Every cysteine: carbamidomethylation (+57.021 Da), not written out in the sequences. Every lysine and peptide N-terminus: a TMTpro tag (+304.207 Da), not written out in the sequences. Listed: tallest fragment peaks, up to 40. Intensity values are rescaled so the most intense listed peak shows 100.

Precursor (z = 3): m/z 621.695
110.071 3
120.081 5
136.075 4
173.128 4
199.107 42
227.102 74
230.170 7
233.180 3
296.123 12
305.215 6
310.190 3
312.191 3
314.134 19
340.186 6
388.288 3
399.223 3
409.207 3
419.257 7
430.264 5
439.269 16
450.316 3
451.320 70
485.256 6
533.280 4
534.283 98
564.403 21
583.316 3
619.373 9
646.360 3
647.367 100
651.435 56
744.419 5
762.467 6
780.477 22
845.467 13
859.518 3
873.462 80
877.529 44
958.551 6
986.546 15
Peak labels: 451.320 (y(1)); 564.403 (y(2)); 651.435 (y(3)); 780.477 (y(4)); 877.529 (y(5)); 439.269 (y(5)(2+)); 419.257 (b(1)); 534.283 (b(2)); 647.367 (b(3)); 744.419 (b(4)); 873.462 (b(5)); 986.546 (b(6)); 762.467 (y(4)-H2O); 859.518 (y(5)-H2O); 430.264 (y(5)-H2O(2+)); 619.373 (a(3)); 845.467 (a(5)); 958.551 (a(6)); 199.107 (internal PE-CO); 227.102 (internal PE); 296.123 (internal PES-H2O); 314.134 (internal PES); 340.186 (internal IPE); 305.215 (whole tag)
Hits:
1) NDIPEIPESIK - confident
Monoisotopic mass: 1862.0646 Da
Matched intensity: 93%
From protein: Protein scribble homolog (SCRIB, Q14160)
Precursor neutral mass: 1862.063 Da

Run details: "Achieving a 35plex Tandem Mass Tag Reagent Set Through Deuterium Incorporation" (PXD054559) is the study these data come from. Source organism: Homo sapiens. Conditions of this sample: material: cells. The sample was digested using trypsin. The peptide ions were fragmented by HCD.